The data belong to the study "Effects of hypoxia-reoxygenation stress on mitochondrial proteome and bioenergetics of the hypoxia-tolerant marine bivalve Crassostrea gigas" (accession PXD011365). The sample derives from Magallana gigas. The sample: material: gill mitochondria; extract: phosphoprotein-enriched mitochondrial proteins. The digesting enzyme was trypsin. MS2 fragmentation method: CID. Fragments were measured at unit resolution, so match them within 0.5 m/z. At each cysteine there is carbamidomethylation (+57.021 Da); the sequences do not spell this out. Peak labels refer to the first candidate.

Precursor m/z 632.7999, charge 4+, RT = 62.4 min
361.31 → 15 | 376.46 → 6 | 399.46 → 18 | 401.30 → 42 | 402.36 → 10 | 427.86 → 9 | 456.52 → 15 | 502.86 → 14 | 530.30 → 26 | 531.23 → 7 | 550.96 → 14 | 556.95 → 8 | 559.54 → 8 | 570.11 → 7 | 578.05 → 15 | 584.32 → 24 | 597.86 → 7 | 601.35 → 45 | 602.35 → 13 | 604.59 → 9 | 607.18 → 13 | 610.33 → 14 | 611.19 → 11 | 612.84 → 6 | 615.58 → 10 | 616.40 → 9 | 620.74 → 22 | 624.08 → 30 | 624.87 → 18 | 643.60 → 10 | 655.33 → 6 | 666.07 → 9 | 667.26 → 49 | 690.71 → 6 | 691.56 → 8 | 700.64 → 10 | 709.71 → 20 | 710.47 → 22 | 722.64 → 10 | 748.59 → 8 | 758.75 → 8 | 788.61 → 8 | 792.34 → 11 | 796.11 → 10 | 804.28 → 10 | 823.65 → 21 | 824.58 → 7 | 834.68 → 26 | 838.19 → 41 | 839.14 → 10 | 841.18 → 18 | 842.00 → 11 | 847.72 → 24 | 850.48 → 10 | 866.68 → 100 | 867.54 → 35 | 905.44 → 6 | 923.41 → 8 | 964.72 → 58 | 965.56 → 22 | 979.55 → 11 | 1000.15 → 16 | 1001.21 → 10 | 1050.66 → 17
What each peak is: y3 (401.30) | y4 (530.30) | y5 (601.35) | y7++ (399.46) | b14++ (788.61) | b15++ (838.19) | b16++ (866.68) | b18++ (964.72) | b19++ (1000.15) | b19+++ (667.26) | y5-NH3 (584.32) | y3 13C (402.36) | y4 13C (531.23) | y5 13C (602.35)
Best match: AASTLREDCEFHSAVGPVAEPER, confident
Mass error: -2.2 ppm; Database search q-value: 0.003; Stretches of unproven order: A1-A14, P17-V18, P21-R23